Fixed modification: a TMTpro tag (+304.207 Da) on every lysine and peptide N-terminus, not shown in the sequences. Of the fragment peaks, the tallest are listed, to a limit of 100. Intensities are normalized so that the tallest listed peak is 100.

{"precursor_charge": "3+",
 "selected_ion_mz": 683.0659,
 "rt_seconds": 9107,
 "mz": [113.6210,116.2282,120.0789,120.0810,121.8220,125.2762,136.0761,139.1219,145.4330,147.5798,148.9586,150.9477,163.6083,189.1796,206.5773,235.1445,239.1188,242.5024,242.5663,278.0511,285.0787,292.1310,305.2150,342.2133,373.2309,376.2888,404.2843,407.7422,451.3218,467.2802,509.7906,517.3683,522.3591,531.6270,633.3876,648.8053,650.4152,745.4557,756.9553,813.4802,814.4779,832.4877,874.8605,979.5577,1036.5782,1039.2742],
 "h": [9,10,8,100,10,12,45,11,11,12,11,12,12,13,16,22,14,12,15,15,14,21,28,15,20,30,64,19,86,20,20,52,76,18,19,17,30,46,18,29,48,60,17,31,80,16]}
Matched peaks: {"451.3218": "y1", "522.3591": "y2", "650.4152": "y3", "813.4802": "y4", "404.2843": "b1", "517.3683": "b2", "745.4557": "b5", "832.4877": "b6", "979.5577": "b7", "1036.5782": "b8", "633.3876": "y3-NH3", "814.4779": "b6-H2O", "376.2888": "a1", "292.1310": "internal YQ", "120.0810": "imm(F)", "136.0761": "imm(Y)", "305.2150": "whole tag"}
Likeliest peptide: VIGNGSFGVVYQAK (very high, 99%)
Modifications: only the fixed ones
Theoretical neutral mass: 2046.1759 Da
Bond coverage: 10 of 13
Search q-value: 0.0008
Organism: Mus musculus
Measured neutral mass: 2046.176 Da
Residues whose order the peaks leave open: G3-G5

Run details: The material is from Mus musculus. Sample details: strain: Ts65Dn x B6C3F1 offspring; material: cerebral cortex synaptic fraction; extract: Triton-insoluble synaptic fraction. The digestion used trypsin. What were the spectra measured on? Orbitrap Fusion.